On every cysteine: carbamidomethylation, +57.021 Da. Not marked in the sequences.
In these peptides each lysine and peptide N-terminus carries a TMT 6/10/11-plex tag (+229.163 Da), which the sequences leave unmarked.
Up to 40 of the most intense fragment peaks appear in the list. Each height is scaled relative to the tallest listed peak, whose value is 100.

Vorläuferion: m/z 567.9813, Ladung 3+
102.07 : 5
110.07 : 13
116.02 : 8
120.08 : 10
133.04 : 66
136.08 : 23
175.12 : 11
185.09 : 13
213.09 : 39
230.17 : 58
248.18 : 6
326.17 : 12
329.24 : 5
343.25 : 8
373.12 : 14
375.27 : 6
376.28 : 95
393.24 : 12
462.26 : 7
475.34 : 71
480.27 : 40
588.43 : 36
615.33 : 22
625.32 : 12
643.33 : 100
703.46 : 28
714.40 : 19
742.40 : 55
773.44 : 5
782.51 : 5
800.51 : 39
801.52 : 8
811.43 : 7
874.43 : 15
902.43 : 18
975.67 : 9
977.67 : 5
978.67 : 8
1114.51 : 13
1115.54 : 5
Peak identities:
m/z 133.04: imm(C(cam))
m/z 136.08: imm(Y)
m/z 185.09: int(PD-CO)
m/z 213.09: int(PD)
m/z 230.17: tag ion
m/z 326.17: int(PDL)
m/z 373.12: int(CPD)
m/z 376.28: y1
m/z 393.24: b1
m/z 462.26: b2-H2O
m/z 475.34: y2
m/z 480.27: b2
m/z 588.43: y3
m/z 615.33: a3
m/z 625.32: b3-H2O
m/z 643.33: b3
m/z 703.46: y4
m/z 714.40: a4
m/z 742.40: b4
m/z 800.51: y5
m/z 874.43: a5
m/z 902.43: b5
m/z 1114.51: b7
What it could be:
- YSYVCPDLVK	99%
Mods: only the fixed ones | Chemical formula: C73[13C]8H126N14[15N]2O21S | Calculated monoisotopic mass: 1700.9213 Da | Explained intensity: 87% | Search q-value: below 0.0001 | Protein match: Actin-related protein 3 (Actr3, Q4V7C7) | Species: Rattus norvegicus | Neutral mass: 1700.922 Da | Stretches of unproven order: none

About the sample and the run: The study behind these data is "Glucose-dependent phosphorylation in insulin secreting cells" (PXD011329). The sample was prepared from Rattus norvegicus. Sample conditions: strain: INS-1E; material: cell lysate; medium: Krebs-Ringer bicarbonate HEPES buffer; multiplexed conditions: high glucose 16.7 mM and low glucose 2.5 mM at 5, 30 and 60 min. Digestion of the proteins employed trypsin. Instrument for these spectra: LTQ Orbitrap Elite.